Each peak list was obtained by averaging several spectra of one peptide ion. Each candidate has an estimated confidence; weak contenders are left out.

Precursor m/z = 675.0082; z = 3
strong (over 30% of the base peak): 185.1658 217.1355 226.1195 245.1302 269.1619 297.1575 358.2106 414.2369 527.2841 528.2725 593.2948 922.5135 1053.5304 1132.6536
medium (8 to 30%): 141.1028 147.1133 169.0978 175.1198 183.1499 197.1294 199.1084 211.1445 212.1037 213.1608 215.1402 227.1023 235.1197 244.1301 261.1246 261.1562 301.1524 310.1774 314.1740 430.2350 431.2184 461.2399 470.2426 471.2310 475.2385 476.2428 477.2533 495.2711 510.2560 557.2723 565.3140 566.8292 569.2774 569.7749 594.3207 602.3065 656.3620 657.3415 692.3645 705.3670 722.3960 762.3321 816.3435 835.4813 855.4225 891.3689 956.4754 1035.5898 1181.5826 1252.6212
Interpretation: VLC[Glutathione]AAQPLSIQVHPNK (prob. 99%)
Calculated mass: 2022.0027 Da
Explained intensity: 28%
From protein: Mannose-6-phosphate isomerase (manA, P00946)
Residues: 87-102
Organism: Escherichia coli
Order not fixed by the main ion series: V1-L2, C3-Q6, Q11-V12
Fragment annotation:
m/z 147.1133: y_1
m/z 185.1658: a_2
m/z 213.1608: b_2
m/z 244.1301: y_2-NH3
m/z 261.1562: y_2
m/z 297.1575: AQP internal
m/z 358.2106: y_3
m/z 477.2533: y_4-H2O
m/z 495.2711: y_4
m/z 566.8292: y_10 2+
m/z 705.3670: y_6-NH3
m/z 722.3960: y_6
m/z 835.4813: y_7
m/z 891.3689: b_6
m/z 922.5135: y_8
m/z 1035.5898: y_9
m/z 1132.6536: y_10

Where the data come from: Biological source: Escherichia coli. Note that fragmentation was by HCD.